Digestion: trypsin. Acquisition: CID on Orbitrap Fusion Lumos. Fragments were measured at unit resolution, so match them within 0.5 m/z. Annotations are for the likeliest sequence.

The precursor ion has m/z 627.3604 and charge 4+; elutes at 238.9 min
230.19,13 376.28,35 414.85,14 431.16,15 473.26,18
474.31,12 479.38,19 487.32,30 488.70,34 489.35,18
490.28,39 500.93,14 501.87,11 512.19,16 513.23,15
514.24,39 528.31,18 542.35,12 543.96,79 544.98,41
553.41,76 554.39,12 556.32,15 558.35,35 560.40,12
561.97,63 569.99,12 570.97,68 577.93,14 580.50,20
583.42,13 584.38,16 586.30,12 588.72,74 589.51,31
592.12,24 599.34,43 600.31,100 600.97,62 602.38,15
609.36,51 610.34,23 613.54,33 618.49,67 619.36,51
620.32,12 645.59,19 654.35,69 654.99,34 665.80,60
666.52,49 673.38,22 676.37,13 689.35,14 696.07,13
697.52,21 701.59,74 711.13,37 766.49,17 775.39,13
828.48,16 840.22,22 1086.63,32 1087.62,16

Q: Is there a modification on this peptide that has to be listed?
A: Yes, as follows: a TMT 6/10/11-plex tag on the N-terminus, a TMT 6/10/11-plex tag on K12 and a TMT 6/10/11-plex tag on K15.

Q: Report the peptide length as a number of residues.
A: 15 residues.

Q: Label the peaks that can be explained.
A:
y1	376.28
y2	490.28
y5²⁺	553.41
y7²⁺	654.35
y8²⁺	711.13
y9²⁺	775.39
y10²⁺	840.22
b3	584.38
b4	697.52
b5	828.48
b7	1086.63
b7²⁺	543.96
b8²⁺	600.31
b9²⁺	665.80
b10²⁺	701.59
y2-NH3	473.26
y3-NH3	602.38
a3	556.32
b7 isotope	1087.62

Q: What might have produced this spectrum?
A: [+229.1629]-LIQLMEEIMAEK[+229.1629]ENK[+229.1629]
How sure: 99%

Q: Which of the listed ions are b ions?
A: b3, b4, b5, b7, b8, b9 and b10.

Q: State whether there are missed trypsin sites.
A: The sequence shows 1: after K12.

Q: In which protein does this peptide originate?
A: RNA helicase (Ddx17, A6HSS3), residues 327 to 341.